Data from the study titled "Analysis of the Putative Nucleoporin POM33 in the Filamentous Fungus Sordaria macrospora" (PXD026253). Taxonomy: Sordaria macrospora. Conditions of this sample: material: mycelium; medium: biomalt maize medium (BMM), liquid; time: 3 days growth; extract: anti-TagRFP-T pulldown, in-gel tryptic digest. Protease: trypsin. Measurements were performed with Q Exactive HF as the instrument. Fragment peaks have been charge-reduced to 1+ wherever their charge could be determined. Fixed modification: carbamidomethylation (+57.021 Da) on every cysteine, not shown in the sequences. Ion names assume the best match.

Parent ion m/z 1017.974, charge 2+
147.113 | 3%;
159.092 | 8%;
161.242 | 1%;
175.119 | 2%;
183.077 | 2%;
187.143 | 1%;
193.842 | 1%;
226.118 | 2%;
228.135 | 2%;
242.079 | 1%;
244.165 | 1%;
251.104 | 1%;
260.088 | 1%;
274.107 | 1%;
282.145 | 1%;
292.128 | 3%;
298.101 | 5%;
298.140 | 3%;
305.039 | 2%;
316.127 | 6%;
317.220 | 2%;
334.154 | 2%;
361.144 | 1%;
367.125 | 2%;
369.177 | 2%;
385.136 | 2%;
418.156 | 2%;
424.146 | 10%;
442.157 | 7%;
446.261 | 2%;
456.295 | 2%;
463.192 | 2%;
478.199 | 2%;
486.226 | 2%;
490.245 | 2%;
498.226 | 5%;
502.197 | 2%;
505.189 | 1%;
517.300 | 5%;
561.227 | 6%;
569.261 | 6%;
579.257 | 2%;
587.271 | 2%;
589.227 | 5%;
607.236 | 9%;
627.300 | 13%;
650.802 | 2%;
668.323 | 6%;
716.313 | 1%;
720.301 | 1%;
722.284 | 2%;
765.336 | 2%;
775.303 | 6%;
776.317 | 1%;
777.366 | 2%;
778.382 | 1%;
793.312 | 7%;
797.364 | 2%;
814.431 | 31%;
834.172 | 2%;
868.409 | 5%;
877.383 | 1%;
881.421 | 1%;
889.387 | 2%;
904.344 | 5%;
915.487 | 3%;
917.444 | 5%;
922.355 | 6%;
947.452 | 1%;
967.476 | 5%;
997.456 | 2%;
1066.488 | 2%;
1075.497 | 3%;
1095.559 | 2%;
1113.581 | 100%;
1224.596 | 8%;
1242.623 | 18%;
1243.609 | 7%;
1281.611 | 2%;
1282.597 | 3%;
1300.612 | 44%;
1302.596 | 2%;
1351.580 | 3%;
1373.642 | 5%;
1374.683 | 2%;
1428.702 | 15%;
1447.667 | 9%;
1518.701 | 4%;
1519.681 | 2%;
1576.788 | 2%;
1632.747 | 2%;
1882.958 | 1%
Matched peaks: y1 +K 147.113 | y3 +AV 317.220 | y4 +E 446.261 | y5 +A 517.300 | y8 +PAE 814.431 | y9 +T 915.487 | y11 +PT 1113.581 | y12 +E 1242.623 | y13 +W 1428.702 | b6 607.236 | b7 +W 793.312 | b8 +E 922.355 | y11-H2O 1095.559 | b2-H2O 183.077 | b3-H2O 298.101 | b4-H2O 385.136 | b5-H2O 442.157 | b6-H2O 589.227 | b7-H2O 775.303 | b8-H2O 904.344 | int(DSG-H2O) 242.079 | int(DSG) 260.088 | int(SGF) 292.128 | int(PAE) 298.140 | int(WE) 316.127 | int(FW) 334.154 | int(PAEA) 369.177 | int(PAEAEA) 569.261 | Imm-W 159.092
Likeliest peptide: EADSGFWEPTTPAEAEAVK
Estimated confidence: 0.90
Modifications: none
Formula: C90H131N21O33
Intensity explained: 55%
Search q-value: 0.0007
Order taken from the database: E1-F6, P9-T10, P12-E14, A17-V18